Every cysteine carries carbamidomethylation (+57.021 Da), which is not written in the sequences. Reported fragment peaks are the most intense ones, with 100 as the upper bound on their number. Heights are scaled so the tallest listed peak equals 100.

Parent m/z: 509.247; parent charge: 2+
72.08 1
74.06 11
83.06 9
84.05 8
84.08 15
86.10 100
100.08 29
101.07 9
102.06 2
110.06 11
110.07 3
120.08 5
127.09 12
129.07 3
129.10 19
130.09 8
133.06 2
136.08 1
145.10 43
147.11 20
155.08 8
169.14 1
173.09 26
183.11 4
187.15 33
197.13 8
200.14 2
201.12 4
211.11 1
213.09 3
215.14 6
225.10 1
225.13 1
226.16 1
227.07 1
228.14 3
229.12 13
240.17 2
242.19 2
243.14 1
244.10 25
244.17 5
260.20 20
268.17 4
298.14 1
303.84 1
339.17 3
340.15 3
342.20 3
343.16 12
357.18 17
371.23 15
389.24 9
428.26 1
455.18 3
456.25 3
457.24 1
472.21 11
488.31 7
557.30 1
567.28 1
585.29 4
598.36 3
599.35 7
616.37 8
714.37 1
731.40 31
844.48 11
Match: (+42.01)-EN(+0.98)N(+0.98)KNNIK
Probability correct: 0.85
Could also be: (+42.01)-ENN(+0.98)KNNIK at M+1 (0.10)
The 1 Da shift has two readings: isotope or deamidation.
Elemental formula: C41H68N12O18
Calculated mass: 1016.4775 Da
Intensity explained: 39%
Backbone bonds with an ion: 4 of 7
Order not shown by the fragments: E1-N2, K4-N6
Fragment ions under the best match: 147.11 is y1; 260.20 is y2; 616.37 is y5; 731.40 is y6; 129.10 is y1-H2O; 130.09 is y1-NH3; 242.19 is y2-H2O; 599.35 is y5-NH3; 714.37 is y6-NH3; 472.21 is int(N(+0.98)KNN); 84.05 is E-H2O immonium; 84.08 is K-NH3 immonium; 86.10 is L/I immonium; 102.06 is E immonium

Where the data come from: organism=Borreliella burgdorferi.